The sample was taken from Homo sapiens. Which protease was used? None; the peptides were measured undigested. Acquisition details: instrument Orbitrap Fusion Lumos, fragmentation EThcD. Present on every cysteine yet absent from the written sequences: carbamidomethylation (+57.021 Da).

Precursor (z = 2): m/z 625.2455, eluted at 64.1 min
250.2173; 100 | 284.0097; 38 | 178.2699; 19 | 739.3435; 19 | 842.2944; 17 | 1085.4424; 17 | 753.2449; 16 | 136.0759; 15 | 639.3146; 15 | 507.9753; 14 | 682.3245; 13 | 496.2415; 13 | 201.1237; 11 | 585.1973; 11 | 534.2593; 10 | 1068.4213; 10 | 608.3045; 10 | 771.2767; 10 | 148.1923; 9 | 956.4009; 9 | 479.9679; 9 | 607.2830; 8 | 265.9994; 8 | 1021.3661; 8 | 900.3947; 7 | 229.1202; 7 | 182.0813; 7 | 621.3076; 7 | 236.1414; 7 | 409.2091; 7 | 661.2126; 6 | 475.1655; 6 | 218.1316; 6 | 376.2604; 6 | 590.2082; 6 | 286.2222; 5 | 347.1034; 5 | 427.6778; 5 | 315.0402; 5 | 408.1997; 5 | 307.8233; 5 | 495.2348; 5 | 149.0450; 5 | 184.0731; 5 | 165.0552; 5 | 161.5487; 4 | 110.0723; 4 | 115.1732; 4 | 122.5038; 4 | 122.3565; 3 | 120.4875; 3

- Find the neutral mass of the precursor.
  1248.476 Da [(m/z − 1.00728) × 2].

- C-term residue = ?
  Tyrosine, Y.

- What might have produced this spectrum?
  EVYSWGCGEY
Confidence: 0.99
Other contenders: none

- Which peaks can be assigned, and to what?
  136.0759 → Y immonium
182.0813 → y1
201.1237 → a2
229.1202 → b2
347.1034 → int CGE
408.1997 → c3-H
409.2091 → c3
495.2348 → c4-H
496.2415 → c4
585.1973 → y5
682.3245 → c5
739.3435 → c6
771.2767 → y6
842.2944 → z7
956.4009 → c8
1021.3661 → y8
1068.4213 → b9
1085.4424 → c9